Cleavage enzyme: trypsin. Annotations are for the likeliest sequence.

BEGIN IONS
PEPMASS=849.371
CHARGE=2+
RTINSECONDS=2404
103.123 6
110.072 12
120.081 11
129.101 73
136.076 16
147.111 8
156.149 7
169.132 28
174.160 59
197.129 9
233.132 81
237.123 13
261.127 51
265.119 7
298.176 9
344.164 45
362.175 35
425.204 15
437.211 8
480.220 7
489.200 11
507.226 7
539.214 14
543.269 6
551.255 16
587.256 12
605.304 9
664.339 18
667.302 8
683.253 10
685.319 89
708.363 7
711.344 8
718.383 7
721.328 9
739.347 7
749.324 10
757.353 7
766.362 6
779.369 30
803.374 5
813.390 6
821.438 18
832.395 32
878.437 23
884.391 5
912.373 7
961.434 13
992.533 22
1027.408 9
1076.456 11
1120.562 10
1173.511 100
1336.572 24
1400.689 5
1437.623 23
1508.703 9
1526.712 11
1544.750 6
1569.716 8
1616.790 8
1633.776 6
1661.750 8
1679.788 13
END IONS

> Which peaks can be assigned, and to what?
y9 at 1173.51, y5 at 685.32, a2 at 233.13, y1-H2O at 129.10, b2 at 261.13, b3-H2O at 344.16, b3 at 362.18, y6 at 832.40, y10 at 1336.57, y11 at 1437.62, imm Y at 136.08, y3 at 425.20, internal PYYD at 539.21, internal TY-CO at 237.12, y7 at 961.43, y9²⁺ at 587.26, y8 at 1076.46, internal PDEF at 489.20, imm F at 120.08, b2-CH4SO at 197.13, b3-CH4SO at 298.18, y5-H2O at 667.30, y1 at 147.11, b4-H2O at 507.23, internal TY at 265.12

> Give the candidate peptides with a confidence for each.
{"M(+15.99)ITYPDEFPYYDK": "almost certain"}

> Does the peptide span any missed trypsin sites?
No missed cleavages.